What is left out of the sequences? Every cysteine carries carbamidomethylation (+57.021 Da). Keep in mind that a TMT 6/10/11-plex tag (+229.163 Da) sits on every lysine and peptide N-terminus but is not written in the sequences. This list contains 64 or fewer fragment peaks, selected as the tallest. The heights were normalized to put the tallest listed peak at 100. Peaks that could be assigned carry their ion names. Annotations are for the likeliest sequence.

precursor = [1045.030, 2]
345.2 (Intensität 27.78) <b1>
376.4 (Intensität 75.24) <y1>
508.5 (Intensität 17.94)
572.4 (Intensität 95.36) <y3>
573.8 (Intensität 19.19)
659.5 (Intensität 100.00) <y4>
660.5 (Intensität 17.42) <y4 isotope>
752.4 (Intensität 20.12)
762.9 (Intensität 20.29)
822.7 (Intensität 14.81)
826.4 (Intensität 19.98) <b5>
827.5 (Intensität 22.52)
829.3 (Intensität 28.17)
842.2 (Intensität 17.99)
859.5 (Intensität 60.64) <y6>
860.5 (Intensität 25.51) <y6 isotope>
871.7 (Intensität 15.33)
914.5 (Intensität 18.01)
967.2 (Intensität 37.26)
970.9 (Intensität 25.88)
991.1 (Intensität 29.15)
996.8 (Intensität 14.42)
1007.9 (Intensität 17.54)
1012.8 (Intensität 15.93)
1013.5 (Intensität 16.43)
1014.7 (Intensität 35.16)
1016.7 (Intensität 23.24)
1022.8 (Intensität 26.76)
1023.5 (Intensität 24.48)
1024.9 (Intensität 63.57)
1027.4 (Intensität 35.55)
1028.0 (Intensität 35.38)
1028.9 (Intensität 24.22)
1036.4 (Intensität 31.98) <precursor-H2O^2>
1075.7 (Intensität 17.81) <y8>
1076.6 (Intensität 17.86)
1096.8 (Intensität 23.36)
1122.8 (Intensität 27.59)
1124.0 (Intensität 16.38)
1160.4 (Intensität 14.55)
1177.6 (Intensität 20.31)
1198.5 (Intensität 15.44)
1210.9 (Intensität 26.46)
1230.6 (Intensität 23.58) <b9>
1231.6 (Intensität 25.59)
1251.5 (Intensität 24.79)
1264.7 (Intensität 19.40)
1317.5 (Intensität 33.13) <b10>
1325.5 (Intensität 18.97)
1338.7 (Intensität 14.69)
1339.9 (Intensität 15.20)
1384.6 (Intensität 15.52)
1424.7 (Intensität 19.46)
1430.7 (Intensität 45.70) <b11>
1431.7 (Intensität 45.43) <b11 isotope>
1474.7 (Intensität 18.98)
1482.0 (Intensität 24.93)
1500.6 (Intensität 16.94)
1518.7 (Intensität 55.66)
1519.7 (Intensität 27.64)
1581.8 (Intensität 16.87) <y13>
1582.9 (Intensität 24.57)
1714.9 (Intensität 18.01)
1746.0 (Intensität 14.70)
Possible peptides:
1. DYTGCSTSESLSPVK - very high
Chemical formula: C83[13C]8H147N19[15N]2O32S
Monoisotopic mass: 2088.0451 Da
Share of listed intensity explained: 36%
From protein: Myelin protein zero-like protein 1 (MPZL1, O95297)
Residues: 199-213

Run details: Taxon: Homo sapiens. The sample was digested using trypsin. The measurements used Orbitrap Fusion as the mass spectrometer and CID for fragmentation. Low-resolution MS/MS; allow 0.5 m/z on fragment masses.